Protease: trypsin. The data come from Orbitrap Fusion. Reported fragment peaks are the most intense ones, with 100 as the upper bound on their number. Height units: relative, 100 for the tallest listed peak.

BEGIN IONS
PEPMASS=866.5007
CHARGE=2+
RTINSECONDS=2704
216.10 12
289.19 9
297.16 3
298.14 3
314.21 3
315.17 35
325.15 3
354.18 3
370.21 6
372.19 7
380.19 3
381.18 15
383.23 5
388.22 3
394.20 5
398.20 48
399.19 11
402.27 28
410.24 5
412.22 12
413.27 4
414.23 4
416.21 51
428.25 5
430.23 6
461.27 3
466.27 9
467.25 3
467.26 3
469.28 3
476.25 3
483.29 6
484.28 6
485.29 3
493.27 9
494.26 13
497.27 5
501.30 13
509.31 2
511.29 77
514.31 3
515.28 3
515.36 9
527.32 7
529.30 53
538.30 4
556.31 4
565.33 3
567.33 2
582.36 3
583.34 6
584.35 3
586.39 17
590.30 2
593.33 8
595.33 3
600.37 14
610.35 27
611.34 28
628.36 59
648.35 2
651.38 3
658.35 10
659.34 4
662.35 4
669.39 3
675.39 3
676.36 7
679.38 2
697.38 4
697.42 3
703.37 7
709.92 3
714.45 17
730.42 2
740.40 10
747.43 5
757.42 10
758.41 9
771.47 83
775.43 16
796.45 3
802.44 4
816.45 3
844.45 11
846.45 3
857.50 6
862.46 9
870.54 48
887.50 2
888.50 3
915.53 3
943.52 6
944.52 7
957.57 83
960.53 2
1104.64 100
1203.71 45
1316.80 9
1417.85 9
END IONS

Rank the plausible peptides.
TNVTLVFSVGQAILAAK, 0.99

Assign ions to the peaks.
1104.64 y11+, 771.47 y8+, 957.57 y10+, 511.29 b5-H2O+, 628.36 b6+, 529.30 b5+, 416.21 b4+, 398.20 b4-H2O+, 870.54 y9+, 1203.71 y12+, 315.17 b3+, 402.27 y4+, 611.34 b6-NH3+, 610.35 b6-H2O+, 714.45 y7+, 586.39 y6+, 775.43 b7+, 600.37 a6+, 501.30 a5+, 216.10 b2+, 844.45 b8-H2O+, 399.19 b4-NH3+, 757.42 b7-H2O+, 515.36 y5+, 862.46 b8+, 1316.80 y13+, 758.41 b7-NH3+, 289.19 y3+, 1417.85 y14+, 944.52 b9-H2O+ 13C, 372.19 int SVGQ, 857.50 precursor-H2O++, 943.52 b9-H2O+, 370.21 int GQAI, 428.25 int NVTL, 747.43 a7+, 413.27 int VTLV, 314.21 int VTL, 297.16 b3-H2O+, 697.42 y7-NH3+, 298.14 b3-NH3+, 388.22 a4+, 461.27 int TLVF